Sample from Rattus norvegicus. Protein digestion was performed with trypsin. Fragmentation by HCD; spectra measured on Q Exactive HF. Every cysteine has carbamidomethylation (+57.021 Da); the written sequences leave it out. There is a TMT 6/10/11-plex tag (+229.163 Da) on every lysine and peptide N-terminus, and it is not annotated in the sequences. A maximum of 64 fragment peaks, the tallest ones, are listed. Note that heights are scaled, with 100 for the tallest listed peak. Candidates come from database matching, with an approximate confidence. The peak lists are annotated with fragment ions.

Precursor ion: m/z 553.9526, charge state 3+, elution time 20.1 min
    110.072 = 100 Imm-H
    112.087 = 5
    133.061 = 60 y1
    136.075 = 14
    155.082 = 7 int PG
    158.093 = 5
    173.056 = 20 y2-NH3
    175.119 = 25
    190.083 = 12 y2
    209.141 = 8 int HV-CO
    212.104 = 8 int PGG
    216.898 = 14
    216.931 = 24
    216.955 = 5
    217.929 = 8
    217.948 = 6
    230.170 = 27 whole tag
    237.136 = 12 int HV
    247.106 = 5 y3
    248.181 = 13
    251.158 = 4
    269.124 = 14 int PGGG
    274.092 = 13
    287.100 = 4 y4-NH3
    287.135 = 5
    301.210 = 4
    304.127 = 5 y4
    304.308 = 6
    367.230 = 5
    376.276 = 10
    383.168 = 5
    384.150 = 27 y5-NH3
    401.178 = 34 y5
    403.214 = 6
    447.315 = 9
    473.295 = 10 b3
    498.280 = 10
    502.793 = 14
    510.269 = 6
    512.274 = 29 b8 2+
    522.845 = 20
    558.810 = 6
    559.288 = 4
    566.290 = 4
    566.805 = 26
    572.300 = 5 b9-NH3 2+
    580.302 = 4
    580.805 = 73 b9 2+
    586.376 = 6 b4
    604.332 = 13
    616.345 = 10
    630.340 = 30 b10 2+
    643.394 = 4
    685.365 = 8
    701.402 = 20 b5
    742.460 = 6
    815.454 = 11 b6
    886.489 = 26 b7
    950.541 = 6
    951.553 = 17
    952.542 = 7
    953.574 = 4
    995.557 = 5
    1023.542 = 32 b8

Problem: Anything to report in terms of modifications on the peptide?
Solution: No, none.

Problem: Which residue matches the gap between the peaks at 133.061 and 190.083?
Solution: The two peaks differ by 57.022; this matches glycine (G), residue mass 57.021.

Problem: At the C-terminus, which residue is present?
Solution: Residue: asparagine (N).

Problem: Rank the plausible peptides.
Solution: {"VGSLDNAHHVPGGGN": "99%"}

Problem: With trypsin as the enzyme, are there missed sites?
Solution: No site was missed.

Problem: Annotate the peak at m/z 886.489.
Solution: The peak at m/z 886.489 belongs to b7, i.e. the first 7 residues (VGSLDNA), charge 1+.

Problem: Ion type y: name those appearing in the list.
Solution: y1, y2, y3, y4 and y5.

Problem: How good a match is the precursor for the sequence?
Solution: Compared with the calculated m/z (553.9515), the error amounts to +1.9 ppm.